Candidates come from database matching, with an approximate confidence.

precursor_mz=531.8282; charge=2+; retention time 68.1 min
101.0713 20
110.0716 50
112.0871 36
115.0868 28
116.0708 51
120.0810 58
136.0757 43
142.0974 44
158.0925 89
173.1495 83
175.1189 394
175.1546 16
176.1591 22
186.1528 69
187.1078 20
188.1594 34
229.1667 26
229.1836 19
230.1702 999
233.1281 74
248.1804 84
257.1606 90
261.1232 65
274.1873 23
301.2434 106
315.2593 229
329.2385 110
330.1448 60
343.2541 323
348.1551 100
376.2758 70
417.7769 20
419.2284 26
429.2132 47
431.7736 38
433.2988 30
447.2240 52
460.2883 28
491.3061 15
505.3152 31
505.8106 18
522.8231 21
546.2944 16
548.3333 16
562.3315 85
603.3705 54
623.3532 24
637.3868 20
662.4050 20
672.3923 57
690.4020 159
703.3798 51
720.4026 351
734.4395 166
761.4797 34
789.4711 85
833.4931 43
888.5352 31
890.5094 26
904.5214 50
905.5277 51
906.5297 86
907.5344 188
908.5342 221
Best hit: (tmt)-LPYSVVR (0.50); or (tmt)-IPYSVVR (0.50)
Leucine and isoleucine cannot be told apart here.
Neutral mass: 1061.642 Da
Annotated peaks for the first candidate: [(175.1189, "y1 +R"), (274.1873, "y2 +V"), (460.2883, "y4 +SV"), (623.3532, "y5 +Y"), (720.4026, "y6 +P"), (343.2541, "b1 +(tmt)-L"), (603.3705, "b3 +PY"), (690.4020, "b4 +S"), (789.4711, "b5 +V"), (888.5352, "b6 +V"), (158.0925, "y1-NH3"), (257.1606, "y2-NH3"), (703.3798, "y6-NH3"), (672.3923, "b4-H2O"), (315.2593, "a1"), (662.4050, "a4"), (761.4797, "a5"), (522.8231, "precursor-H2O++"), (330.1448, "internal PYS-H2O"), (348.1551, "internal PYS"), (447.2240, "internal PYSV"), (546.2944, "internal PYSVV"), (112.0871, "immonium R-NH3"), (136.0757, "immonium Y"), (230.1702, "whole tag")]

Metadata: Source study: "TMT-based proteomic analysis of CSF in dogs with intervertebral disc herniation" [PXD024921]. Organism of origin: Canis lupus familiaris. The sample: material: cerebrospinal fluid; multiplexed groups: intervertebral disc herniation and healthy control, with pooled internal standard. The protease used was trypsin. Run on Q Exactive Plus.